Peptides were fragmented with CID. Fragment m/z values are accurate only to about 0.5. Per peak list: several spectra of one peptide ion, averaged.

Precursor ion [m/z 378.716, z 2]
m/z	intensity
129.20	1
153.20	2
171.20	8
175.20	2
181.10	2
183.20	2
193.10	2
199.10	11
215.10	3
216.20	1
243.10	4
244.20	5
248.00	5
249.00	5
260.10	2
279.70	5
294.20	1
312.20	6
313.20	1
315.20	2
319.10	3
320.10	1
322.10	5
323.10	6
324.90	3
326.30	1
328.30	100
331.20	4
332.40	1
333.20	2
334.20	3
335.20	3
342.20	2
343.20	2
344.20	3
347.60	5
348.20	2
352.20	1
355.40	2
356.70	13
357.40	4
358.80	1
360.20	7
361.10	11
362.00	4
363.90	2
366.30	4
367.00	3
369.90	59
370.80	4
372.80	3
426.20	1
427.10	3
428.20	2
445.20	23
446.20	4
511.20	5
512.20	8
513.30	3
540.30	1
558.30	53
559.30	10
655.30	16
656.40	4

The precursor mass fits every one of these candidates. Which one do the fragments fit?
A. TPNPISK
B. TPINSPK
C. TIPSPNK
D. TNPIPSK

Pick B, TPINSPK. Count of matched b and y ions: 7 for A, 11 for B, 5 for C and 6 for D.

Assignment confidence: 99%
Fragment matches:
- 328.30: y6++
- 369.90: precursor-H2O++
- 558.30: y5+
- 445.20: y4+
- 655.30: y6+
- 199.10: b2+
- 559.30: y5+ M+1
- 171.20: a2+
- 312.20: b3+
- 279.70: y5++
- 244.20: y2+
- 331.20: y3+
- 656.40: y6+ M+1
- 446.20: y4+ M+1
- 513.30: b5+